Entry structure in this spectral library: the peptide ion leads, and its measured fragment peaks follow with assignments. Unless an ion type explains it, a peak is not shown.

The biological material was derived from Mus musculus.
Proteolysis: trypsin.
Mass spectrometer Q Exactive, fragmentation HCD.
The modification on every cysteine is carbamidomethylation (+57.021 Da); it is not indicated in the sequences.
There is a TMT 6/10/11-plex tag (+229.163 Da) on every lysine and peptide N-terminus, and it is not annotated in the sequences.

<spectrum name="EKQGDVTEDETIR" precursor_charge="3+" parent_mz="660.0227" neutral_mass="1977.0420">
<mass>158.093 175.119 230.170 331.218 359.213 389.251 422.768 500.283 508.793 518.294 558.327 608.855 633.320 673.372 730.885 795.407 962.479</mass>
<RelativeIntensity>13 60 92 9 18 23 12 12 100 56 15 9 12 10 43 11 26</RelativeIntensity>
<ion>"y1-NH3" "y1" "intact tag" "a1" "b1" "y3" "b3²⁺" "y4-H2O" "b5²⁺" "y4" "b6²⁺" "b7²⁺" "y5" "b8²⁺" "b9²⁺" "b10²⁺" "y8"</ion>
</spectrum>
Match confidence: high

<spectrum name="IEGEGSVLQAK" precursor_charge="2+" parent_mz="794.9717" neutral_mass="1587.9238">
<mass>230.170 315.260 343.255 376.276 444.302 447.313 472.297 529.319 558.343 575.372 630.365 658.362 688.456 715.383 774.419 784.405 785.965 786.464 787.523 802.414 873.491 883.473 901.483 931.580 1014.568 1117.642 1142.627 1213.670 1246.687</mass>
<RelativeIntensity>100 22 22 30 8 25 21 6 5 15 6 12 14 6 4 5 3 3 3 16 4 6 15 8 9 6 6 3 7</RelativeIntensity>
<ion>"intact tag" "a1" "b1" "y1" "a2" "y2" "b2" "b3" "y3-NH3" "y3" "a4" "b4" "y4" "b5" "a6" "b6-H2O" "p-H2O²⁺" "p-NH3²⁺" "y5" "b6" "a7" "b7-H2O" "b7" "y7" "b8" "y9" "b9" "b10" "y10"</ion>
</spectrum>
Match confidence: high

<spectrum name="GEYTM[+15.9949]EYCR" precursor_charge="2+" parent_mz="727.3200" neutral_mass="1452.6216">
<mass>112.087 133.043 136.076 158.093 175.119 230.170 287.192 318.123 388.240 416.235 481.186 498.214 551.304 579.299 652.351 662.334 680.346 695.319 763.382 892.426 974.405 1055.489</mass>
<RelativeIntensity>10 9 38 13 41 44 13 19 24 35 7 27 9 19 9 9 22 100 18 37 8 7</RelativeIntensity>
<ion>"imm. R-NH3" "imm. C(cam)" "imm. Y" "y1-NH3" "y1" "intact tag" "b1" "y2-NH3" "a2" "b2" "y3-NH3" "y3" "a3" "b3" "a4" "b4-H2O" "b4" "p-CH4SO²⁺" "b5-CH4SO" "b6-CH4SO" "y7-CH4SO" "b7-CH4SO"</ion>
</spectrum>
Match confidence: high

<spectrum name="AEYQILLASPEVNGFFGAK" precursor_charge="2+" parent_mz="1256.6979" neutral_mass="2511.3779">
<mass>120.081 136.076 227.103 230.170 273.212 301.208 376.276 402.256 430.251 447.314 504.334 565.317 593.314 651.403 693.375 721.373 798.469 834.454 947.544 969.531 1060.620</mass>
<RelativeIntensity>19 12 7 99 11 21 37 21 55 12 33 6 35 10 18 100 6 51 41 8 18</RelativeIntensity>
<ion>"imm. F" "imm. Y" "internal PE" "intact tag" "a1" "b1" "y1" "a2" "b2" "y2" "y3" "a3" "b3" "y4" "a4" "b4" "y5" "b5" "b6" "y7" "b7"</ion>
</spectrum>
Match confidence: high